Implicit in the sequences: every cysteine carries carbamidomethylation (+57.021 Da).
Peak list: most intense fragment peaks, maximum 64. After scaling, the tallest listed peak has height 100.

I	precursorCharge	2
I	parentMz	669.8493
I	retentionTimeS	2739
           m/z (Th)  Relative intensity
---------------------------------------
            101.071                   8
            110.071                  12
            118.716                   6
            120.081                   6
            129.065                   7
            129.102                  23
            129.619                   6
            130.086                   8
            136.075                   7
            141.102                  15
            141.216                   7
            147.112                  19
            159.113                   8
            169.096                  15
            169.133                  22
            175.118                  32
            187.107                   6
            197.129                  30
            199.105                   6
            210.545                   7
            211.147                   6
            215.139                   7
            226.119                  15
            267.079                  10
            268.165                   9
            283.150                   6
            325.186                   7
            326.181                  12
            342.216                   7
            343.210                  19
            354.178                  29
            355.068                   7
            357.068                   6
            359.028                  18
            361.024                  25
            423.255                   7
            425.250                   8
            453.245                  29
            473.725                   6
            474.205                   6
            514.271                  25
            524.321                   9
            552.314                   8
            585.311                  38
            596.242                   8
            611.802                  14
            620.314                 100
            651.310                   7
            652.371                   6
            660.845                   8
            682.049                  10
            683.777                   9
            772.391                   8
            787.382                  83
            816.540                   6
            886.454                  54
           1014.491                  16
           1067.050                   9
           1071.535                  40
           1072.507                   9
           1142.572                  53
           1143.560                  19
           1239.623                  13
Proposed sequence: VPAGQVW(ox)AGNPAR (very likely, 90%)
Modified residues: oxidation on W7
Calculated monoisotopic mass: 1337.6840 Da
Intensity explained: 68%
Cleavages seen: 10 of 12
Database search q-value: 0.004
Protein: Uncharacterized protein (AXG93_1052s1320, A0A176VU33)
Species: Marchantia polymorpha
Order not fixed by the main ion series: G9-N10, P11-A12
Matched peaks: imm Q 101.071, internal AG 129.065, internal PA-CO 141.102, internal PA 169.096, a(2) 169.133, y(1) 175.118, b(2) 197.129, internal PAG 226.119, b(3) 268.165, b(4) 325.186, y(3)-NH3 326.181, y(3) 343.210, internal PAGQ 354.178, a(5) 425.250, b(5) 453.245, y(5) 514.271, a(6) 524.321, b(6) 552.314, y(6) 585.311, y(12)-NH3++ 611.802, y(12)++ 620.314, precursor-H2O++ 660.845, y(7) 787.382, y(8) 886.454, y(10) 1071.535, y(11) 1142.572, y(12) 1239.623

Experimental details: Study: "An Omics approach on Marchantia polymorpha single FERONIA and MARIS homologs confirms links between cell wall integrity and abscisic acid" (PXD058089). The sample is from Marchantia polymorpha. Conditions of this sample: run type: fraction series; material: thallus with rhizoids; pooled conditions: Tak-1, Tak-2, Mpfer-1, Mpmri-1; extract: strong cation exchange fractionation; fraction: SCX fraction 7. Digestion was done with trypsin. MS2 spectra: HCD, acquired on Q Exactive Plus.